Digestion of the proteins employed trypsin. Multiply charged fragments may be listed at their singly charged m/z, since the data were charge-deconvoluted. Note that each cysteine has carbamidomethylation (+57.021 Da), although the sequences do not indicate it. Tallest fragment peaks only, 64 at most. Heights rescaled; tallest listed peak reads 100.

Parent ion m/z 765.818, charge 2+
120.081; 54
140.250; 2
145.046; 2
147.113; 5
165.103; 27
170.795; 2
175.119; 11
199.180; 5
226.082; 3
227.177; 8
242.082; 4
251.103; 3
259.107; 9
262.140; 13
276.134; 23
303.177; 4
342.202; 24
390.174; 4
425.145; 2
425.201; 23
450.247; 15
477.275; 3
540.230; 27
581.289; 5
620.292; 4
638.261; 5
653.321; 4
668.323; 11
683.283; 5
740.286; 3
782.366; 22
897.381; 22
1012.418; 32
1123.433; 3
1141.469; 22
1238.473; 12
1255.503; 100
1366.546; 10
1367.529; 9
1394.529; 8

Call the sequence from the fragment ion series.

The uncharged mass of the precursor at m/z 765.818 (2+) is 1529.621 Da.

We read the y series from the C-terminus, starting from water plus a proton (19.018):
y1 175.119: +156.101 = R
y2 303.177: +128.058 = Q
y3 450.247: +147.070 = F
y4 581.289: +131.042 = M
y5 668.323: +87.034 = S
y6 782.366: +114.043 = N
y7 897.381: +115.015 = D
y8 1012.418: +115.037 = D
y9 1141.469: +129.051 = E
y10 1255.503: +114.034 = N
Gap between the last y ion and the whole peptide (MH+): 275.13 = a mass that would fit F + Q, or K + M(+15.99)

b ladder (N-terminus first), start = proton (1.007):
b2 276.134: +275.127 = a mass that would fit F + Q, or K + M(+15.99)
b3 390.174: +114.040 = N

Together the steps give <gap 275.127>NEDDNSMFQR, with each open stretch written as its mass.

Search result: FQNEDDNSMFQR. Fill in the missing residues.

The gap of 275.127 is FQ, calculated 275.127.
The peptide's calculated mass is 1529.621 Da.

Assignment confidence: very high, 99%
Peak assignments: 120.08 (imm F), 175.12 (y1), 259.11 (b2-NH3), 276.13 (b2), 303.18 (y2), 390.17 (b3), 450.25 (y3), 581.29 (y4), 668.32 (y5), 683.28 (y11-H2O(2+)), 782.37 (y6), 897.38 (y7), 1012.42 (y8), 1123.43 (y9-H2O), 1141.47 (y9), 1238.47 (y10-NH3), 1255.50 (y10), 1366.55 (y11-NH3)